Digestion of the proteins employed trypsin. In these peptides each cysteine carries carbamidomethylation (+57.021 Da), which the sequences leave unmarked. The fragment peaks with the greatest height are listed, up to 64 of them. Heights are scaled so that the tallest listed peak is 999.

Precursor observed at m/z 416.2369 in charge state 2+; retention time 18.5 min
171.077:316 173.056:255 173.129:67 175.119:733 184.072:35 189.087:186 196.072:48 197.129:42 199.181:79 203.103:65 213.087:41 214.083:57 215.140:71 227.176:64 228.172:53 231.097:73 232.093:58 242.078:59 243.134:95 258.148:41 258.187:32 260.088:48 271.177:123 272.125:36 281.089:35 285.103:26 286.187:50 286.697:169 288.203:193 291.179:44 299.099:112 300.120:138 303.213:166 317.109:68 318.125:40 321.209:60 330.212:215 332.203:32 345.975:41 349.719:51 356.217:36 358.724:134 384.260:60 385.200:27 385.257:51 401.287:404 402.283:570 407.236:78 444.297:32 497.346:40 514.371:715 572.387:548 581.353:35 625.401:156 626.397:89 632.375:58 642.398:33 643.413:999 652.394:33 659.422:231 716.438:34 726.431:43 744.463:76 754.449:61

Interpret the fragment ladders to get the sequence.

At charge 2+, a precursor m/z of 416.2369 gives a neutral mass of 830.459 Da.

The y series is read from the C-terminus and starts from water plus a proton (19.018):
y1 175.119: +156.101 = R
y2 303.213: +128.094 = K
y3 402.283: +99.070 = V
y5 572.387: +170.104 = a gap, perhaps A + V, or G + L/I
y6 659.422: +87.035 = S
y7 716.438: +57.016 = G
Beyond the last y ion, up to the whole peptide (MH+): 115.03 = D

b series (read from the N-terminus; start 1.007, a proton):
b2 173.056: +172.049 = a gap, perhaps D + G
b3 260.088: +87.032 = S
b4 317.109: +57.021 = G

Between the cleavages of b 317.109 and y 402.283, by the precursor mass: 113.08 = L/I

Peptide match DGSGIVKR; calc. mass 830.461 Da. Note that the steps do not separate L from I.

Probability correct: 0.99
Annotation:
175.12 → y1
303.21 → y2
402.28 → y3
258.19 → y4++
572.39 → y5
286.70 → y5++
659.42 → y6
330.21 → y6++
716.44 → y7
358.72 → y7++
173.06 → b2
260.09 → b3
317.11 → b4
286.19 → y2-NH3
385.26 → y3-NH3
642.40 → y6-NH3
321.21 → y6-H2O++
349.72 → y7-H2O++
242.08 → b3-H2O
299.10 → b4-H2O
232.09 → a3
407.24 → precursor-H2O++
228.17 → internal-VK